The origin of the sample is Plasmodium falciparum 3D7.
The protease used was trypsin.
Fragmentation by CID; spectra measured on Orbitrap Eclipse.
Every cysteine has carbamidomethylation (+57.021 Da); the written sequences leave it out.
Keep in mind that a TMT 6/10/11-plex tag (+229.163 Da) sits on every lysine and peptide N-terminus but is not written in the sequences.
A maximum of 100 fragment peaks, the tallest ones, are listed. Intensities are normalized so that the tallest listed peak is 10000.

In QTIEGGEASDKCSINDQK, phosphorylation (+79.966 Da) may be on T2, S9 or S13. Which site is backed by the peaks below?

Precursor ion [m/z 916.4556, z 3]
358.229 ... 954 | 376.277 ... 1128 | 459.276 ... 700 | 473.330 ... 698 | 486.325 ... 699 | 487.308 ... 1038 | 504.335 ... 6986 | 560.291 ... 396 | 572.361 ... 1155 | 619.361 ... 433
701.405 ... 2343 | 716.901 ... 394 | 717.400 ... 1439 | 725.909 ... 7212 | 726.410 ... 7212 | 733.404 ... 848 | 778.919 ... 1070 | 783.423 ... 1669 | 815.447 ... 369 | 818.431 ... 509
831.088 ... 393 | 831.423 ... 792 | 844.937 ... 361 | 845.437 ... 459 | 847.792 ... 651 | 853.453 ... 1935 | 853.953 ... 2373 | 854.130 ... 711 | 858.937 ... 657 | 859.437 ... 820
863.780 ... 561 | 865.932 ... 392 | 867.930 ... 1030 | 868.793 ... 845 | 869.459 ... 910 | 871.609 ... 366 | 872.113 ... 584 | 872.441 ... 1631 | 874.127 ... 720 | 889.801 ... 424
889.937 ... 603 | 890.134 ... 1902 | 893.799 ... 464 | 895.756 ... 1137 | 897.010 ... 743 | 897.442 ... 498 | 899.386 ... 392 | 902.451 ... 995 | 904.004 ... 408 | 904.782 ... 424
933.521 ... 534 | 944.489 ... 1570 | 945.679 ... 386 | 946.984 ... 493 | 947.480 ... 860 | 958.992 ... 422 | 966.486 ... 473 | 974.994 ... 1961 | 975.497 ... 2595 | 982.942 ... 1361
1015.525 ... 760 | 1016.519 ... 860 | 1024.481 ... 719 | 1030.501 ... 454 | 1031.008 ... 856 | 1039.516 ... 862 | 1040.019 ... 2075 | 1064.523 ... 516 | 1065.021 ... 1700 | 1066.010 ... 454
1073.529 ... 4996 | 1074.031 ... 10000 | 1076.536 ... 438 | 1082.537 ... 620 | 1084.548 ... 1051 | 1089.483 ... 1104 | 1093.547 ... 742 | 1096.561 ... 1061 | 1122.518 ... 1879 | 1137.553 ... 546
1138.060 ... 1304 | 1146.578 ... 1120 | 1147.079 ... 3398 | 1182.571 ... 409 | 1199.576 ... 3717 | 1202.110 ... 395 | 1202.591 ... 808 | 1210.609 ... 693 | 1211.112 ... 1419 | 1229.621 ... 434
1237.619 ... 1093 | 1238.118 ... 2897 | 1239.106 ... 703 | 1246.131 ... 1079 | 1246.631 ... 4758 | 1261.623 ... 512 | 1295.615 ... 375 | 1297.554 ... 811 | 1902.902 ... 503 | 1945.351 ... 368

The modification must be on S9, not on S13, to fit y8++ at 725.909, y9++ at 783.423 and b10 at 1297.554. For b3 at 572.361, b4 at 701.405 and b7 at 944.489, S9 gives a match and placement on T2 gives none. The modified residue is S9: QTIEGGEAS[Phospho]DKCSINDQK.

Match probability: 99%
Annotated peaks: 358.229 [b1]; 376.277 [y1]; 459.276 [b2]; 486.325 [y2-H2O]; 487.308 [y2-NH3]; 504.335 [y2]; 572.361 [b3]; 619.361 [y3]; 701.405 [b4]; 716.901 [y8-H2O++]; 717.400 [y8-NH3++]; 725.909 [y8++]; 726.410 [y8++ M+1]; 733.404 [y4]; 778.919 [b11-H3PO4++]; 783.423 [y9++]; 815.447 [b6]; 853.453 [y11-H3PO4++]; 853.953 [y11-H3PO4++ M+1]; 858.937 [b12-H3PO4++]; 859.437 [b12-H3PO4++ M+1]; 933.521 [y6]; 944.489 [b7]; 958.992 [b14-H3PO4++]; 974.994 [y14-H3PO4++]; 975.497 [y14-H3PO4++ M+1]; 1015.525 [b8]; 1016.519 [b8 M+1]; 1039.516 [y15-H3PO4++]; 1040.019 [y15-H3PO4++ M+1]; 1073.529 [b16-H3PO4++]; 1074.031 [b16-H3PO4++ M+1]; 1084.548 [b9-H3PO4]; 1093.547 [y7]; 1122.518 [b16++]; 1137.553 [b17-H3PO4++]; 1138.060 [b17-H3PO4++ M+1]; 1146.578 [y17-H3PO4++]; 1199.576 [b10-H3PO4]; 1297.554 [b10]